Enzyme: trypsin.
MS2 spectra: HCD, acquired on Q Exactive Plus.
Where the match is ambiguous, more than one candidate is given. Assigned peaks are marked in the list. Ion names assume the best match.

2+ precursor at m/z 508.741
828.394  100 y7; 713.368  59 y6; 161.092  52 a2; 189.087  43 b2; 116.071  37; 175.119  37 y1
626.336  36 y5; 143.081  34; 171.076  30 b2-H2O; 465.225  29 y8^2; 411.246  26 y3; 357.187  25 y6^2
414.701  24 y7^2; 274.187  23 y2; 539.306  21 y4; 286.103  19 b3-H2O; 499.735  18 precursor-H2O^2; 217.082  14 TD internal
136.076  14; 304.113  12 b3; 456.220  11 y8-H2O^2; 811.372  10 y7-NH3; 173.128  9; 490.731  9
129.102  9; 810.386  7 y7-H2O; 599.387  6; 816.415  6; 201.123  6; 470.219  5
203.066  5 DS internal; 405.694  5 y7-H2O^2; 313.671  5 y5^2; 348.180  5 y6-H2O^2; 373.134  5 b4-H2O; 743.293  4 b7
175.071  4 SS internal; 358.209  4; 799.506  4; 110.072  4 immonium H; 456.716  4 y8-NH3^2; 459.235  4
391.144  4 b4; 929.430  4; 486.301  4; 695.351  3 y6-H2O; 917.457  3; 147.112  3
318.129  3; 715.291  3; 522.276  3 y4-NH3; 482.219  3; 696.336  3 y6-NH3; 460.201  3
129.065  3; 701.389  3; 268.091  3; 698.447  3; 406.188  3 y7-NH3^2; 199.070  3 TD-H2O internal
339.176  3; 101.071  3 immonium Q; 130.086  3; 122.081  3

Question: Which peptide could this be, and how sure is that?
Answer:
1. STDSSQHVR, 0.99

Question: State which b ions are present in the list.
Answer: b2, b3, b4 and b7.